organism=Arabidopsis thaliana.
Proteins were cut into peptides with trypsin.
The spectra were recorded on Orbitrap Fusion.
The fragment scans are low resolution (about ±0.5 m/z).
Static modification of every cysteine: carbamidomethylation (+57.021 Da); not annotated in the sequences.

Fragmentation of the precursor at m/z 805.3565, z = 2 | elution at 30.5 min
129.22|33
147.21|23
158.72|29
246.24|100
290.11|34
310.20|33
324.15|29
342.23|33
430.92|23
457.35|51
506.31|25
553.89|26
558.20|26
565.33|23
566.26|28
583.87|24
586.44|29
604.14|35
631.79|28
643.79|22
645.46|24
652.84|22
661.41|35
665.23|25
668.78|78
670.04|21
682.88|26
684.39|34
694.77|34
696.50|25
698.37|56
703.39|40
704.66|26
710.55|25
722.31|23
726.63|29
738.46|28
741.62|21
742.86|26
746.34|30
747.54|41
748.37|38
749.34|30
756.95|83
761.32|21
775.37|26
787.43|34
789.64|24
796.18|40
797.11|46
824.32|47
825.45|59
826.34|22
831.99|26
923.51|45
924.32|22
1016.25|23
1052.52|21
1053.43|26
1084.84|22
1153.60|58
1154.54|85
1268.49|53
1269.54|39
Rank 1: FGHDTEVYWNDAR (0.99)
Chemical formula: C72H96N20O23 | Calculated mass: 1608.6957 Da | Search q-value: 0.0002 | Measured neutral mass: 1608.698 Da
Peak labels:
m/z 246.24: y2
m/z 324.15: b3-H2O
m/z 342.23: b3
m/z 457.35: b4
m/z 558.20: b5
m/z 661.41: y5
m/z 682.88: b11(2+)
m/z 703.39: y11(2+)
m/z 796.18: precursor-H2O(2+)
m/z 824.32: y6
m/z 923.51: y7
m/z 924.32: y7 13C
m/z 1052.52: y8
m/z 1153.60: y9
m/z 1268.49: y10
m/z 1269.54: y10 13C